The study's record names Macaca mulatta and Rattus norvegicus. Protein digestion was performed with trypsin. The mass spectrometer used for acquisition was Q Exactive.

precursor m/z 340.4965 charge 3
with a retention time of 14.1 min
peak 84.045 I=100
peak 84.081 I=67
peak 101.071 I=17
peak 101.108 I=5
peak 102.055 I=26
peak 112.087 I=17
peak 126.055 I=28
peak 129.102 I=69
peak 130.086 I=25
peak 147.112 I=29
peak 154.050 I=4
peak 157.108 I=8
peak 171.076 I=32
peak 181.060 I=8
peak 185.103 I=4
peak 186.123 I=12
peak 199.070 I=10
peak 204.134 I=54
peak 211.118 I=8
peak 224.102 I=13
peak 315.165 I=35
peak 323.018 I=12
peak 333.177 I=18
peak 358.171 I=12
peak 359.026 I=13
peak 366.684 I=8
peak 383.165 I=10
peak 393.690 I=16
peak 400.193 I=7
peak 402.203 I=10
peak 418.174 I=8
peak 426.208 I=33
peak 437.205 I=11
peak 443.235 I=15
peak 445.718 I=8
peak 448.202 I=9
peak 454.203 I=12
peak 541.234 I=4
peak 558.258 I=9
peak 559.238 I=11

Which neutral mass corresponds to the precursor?
A neutral mass of 1018.468 Da follows from (m/z − 1.00728) × 3.

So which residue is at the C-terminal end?
K, that is, lysine.

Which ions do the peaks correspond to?
84.045,immonium E-H2O
84.081,immonium K-NH3
101.071,immonium Q
101.108,immonium K
102.055,a_1
112.087,immonium R-NH3
129.102,y_1-H2O
130.086,y_1-NH3
147.112,y_1
186.123,y_2-H2O
199.070,b_2-H2O
204.134,y_2
315.165,y_3-H2O
333.177,y_3
358.171,y_6-NH3++
366.684,y_6++
393.690,y_7-NH3++
400.193,int RQD
402.203,y_7++
426.208,b_4-H2O
437.205,y_8-NH3++
443.235,int SARQ
445.718,y_8++
448.202,y_4
559.238,y_5-NH3

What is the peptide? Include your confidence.
ESARQDEGK
How sure: confident